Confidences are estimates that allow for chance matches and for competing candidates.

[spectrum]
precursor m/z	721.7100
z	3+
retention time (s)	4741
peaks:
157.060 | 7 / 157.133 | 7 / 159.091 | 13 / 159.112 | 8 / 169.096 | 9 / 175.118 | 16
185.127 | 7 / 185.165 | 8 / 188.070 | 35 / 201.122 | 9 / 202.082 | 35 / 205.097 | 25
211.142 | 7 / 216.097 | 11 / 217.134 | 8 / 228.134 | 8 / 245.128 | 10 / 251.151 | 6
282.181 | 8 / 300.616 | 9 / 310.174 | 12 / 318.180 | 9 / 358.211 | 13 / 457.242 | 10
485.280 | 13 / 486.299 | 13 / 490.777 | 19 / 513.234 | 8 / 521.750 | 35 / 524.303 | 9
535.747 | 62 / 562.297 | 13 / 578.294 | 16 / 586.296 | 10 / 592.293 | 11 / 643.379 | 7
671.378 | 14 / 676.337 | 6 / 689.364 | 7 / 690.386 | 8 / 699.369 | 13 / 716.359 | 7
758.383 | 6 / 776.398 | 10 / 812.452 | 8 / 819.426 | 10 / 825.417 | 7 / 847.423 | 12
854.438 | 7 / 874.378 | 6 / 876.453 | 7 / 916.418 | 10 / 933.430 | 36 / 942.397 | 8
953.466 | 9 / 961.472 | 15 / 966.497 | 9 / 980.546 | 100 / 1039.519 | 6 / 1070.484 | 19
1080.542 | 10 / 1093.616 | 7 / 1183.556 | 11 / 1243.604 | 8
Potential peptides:
#1 KIGDQEFDHLPALLEFYK: 0.99
Formula: C102H151N23O29
Calculated monoisotopic mass: 2162.1048 Da
Intensity explained: 47%
Cleavages seen: 9 of 17
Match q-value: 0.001
Species: Homo sapiens
Matched peaks:
| m/z | ion |
|---|---|
| 157.13 | internal AL-CO |
| 169.10 | internal PA |
| 185.13 | internal AL |
| 211.14 | internal LP |
| 251.15 | internal HL |
| 282.18 | b_3-NH3 |
| 310.17 | y_2 |
| 457.24 | y_3 |
| 490.78 | y_8²⁺ |
| 524.30 | internal PALLE |
| 535.75 | b_9²⁺ |
| 586.30 | y_4 |
| 592.29 | b_10²⁺ |
| 671.38 | internal PALLEF |
| 676.34 | b_12²⁺ |
| 699.37 | y_5 |
| 812.45 | y_6 |
| 916.42 | b_8-NH3 |
| 933.43 | b_8 |
| 961.47 | y_16²⁺ |
| 980.55 | y_8 |
| 1070.48 | b_9 |
| 1093.62 | y_9 |
| 1183.56 | b_10 |

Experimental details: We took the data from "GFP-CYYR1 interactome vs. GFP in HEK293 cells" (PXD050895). The sample under study is from Homo sapiens. Sample conditions: strain: HEK293; material: cell lysate; extract: GFP-Trap affinity pull-down. For digestion, trypsin was used. For these measurements the instrument was Q Exactive HF-X and fragmentation was done by HCD.